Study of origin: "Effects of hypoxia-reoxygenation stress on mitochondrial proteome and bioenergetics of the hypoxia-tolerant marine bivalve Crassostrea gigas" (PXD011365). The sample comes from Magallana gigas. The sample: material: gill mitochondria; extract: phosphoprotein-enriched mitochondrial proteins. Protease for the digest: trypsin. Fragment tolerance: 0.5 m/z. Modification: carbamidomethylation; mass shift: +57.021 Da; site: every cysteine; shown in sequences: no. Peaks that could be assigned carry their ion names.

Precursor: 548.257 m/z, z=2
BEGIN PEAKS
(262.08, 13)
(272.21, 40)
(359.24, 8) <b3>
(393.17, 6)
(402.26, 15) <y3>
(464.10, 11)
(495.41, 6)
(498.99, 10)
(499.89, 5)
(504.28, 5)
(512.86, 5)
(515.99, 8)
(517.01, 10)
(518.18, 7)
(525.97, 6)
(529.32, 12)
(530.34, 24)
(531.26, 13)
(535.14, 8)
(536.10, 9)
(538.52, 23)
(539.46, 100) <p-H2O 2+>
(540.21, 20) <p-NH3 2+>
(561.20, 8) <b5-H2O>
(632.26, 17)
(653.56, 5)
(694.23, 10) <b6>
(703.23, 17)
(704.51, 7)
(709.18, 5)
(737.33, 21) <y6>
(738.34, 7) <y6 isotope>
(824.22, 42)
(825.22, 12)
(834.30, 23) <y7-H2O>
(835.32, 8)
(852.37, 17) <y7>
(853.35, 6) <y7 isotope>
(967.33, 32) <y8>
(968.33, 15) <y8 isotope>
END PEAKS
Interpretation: KDDGYDNIR
Probability correct: 0.99
PTMs: none
Elemental formula: C45H70N14O18
Calculated monoisotopic mass: 1094.4993 Da
Bonds covered: 4 of 8
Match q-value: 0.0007
Precursor neutral mass: 1094.499 Da